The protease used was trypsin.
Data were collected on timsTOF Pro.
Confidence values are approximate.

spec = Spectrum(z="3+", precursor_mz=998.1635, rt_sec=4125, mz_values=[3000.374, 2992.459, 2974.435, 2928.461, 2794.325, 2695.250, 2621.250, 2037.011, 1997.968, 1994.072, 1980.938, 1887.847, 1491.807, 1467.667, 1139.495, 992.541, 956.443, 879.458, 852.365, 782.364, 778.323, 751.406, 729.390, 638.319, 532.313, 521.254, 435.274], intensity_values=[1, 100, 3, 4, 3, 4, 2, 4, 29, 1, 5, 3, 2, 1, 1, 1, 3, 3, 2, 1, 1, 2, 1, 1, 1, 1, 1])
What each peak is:
* 638.319 = y5+
* 751.406 = y6+ +L
* 879.458 = y7+ +Q
* 992.541 = y8+ +L
* 1491.807 = y13+
* 2037.011 = y18+
* 2695.250 = y23+
* 2794.325 = y24+ +V
* 435.274 = b4+
* 956.443 = b8+
* 852.365 = b15++
* 1887.847 = b17+ +LA
* 2621.250 = b23+
* 2992.459 = precursor+
Match: VVVHENYDPVSM(+15.99)DSDLALLQLHEQPK, probability 0.90
Modifications: oxidation on M12 | Elemental formula: C131H206N34O44S | Share of listed intensity explained: 72% | Source protein: Coagulation factor VIIi (f7i, A0A6P6NS66) | Location: 262-287 | Residues whose order the peaks leave open: E5-D8, P9-D13, S14-D15, L16-A17, H22-E23, Q24-K26